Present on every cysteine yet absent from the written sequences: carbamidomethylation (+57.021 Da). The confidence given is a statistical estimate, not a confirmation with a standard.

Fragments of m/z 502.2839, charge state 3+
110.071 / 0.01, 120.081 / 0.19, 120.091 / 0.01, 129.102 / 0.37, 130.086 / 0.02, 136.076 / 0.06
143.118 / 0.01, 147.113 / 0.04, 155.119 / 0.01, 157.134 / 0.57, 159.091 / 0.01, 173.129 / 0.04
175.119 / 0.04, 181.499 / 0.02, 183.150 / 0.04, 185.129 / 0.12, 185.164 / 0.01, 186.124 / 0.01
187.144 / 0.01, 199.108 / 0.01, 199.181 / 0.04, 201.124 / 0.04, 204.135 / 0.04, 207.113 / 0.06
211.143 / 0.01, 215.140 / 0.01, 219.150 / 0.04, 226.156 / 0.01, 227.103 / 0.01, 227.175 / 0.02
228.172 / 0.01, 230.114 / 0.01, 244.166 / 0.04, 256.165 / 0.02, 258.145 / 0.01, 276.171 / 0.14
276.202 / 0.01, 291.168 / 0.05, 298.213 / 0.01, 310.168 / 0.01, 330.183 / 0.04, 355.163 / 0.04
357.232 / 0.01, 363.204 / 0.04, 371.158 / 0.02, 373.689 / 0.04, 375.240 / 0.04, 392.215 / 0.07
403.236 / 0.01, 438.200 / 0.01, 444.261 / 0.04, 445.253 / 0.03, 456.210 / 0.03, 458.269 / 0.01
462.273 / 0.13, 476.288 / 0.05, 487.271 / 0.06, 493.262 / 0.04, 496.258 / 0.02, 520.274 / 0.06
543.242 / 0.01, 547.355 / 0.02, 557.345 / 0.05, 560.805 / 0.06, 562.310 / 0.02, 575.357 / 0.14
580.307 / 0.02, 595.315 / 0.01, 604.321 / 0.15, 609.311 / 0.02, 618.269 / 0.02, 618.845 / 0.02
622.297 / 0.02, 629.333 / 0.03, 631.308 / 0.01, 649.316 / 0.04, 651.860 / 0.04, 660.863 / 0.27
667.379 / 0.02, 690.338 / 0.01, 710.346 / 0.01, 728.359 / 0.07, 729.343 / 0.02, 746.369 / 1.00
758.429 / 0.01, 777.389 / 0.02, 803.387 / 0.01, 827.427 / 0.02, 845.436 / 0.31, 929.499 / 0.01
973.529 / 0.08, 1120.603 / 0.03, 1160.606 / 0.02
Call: AILSFKVPEQTSGK
Assignment confidence: 99%
PTMs: none | Chemical formula: C68H113N17O21 | Cleavages seen: 12 of 13 | Neutral mass: 1503.830 Da | Order not fixed by the main ion series: A1-I2
Peak annotations:
y1: 147.11
y2: 204.14
y3: 291.17
y4: 392.22
y5: 520.27
y6: 649.32
y7: 746.37
y7++: 373.69
y8: 845.44
y9: 973.53
y9++: 487.27
y10: 1120.60
y10++: 560.81
y11++: 604.32
y12++: 660.86
b2: 185.13
b3: 298.21
y1-H2O: 129.10
y1-NH3: 130.09
y2-H2O: 186.12
y6-H2O: 631.31
y7-H2O: 728.36
y7-NH3: 729.34
y8-H2O: 827.43
y11-H2O++: 595.32
y12-H2O++: 651.86
a2: 157.13
internal LS-CO: 173.13
internal PE-CO: 199.11
internal IL-CO: 199.18
internal LS: 201.12
internal PE: 227.10
internal IL: 227.18
internal KV: 228.17
internal QT: 230.11
internal FK: 276.17
internal PEQ: 355.16
internal SFK: 363.20
internal FKV: 375.24
internal PEQT: 456.21
internal SFKV: 462.27
internal LSFK: 476.29
internal PEQTS: 543.24
Imm-F: 120.08

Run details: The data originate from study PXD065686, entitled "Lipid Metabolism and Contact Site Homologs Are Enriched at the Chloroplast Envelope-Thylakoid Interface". Species sampled: Lathyrus oleraceus. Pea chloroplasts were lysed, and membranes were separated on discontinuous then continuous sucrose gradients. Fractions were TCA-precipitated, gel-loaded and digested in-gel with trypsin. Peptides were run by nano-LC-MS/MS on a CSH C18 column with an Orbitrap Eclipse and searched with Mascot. Recorded for this sample: material: chloroplast membrane fraction; extract: sucrose gradient membrane fraction, in-gel tryptic digest. The enzyme used for digestion was trypsin. Which instrument? Orbitrap Eclipse.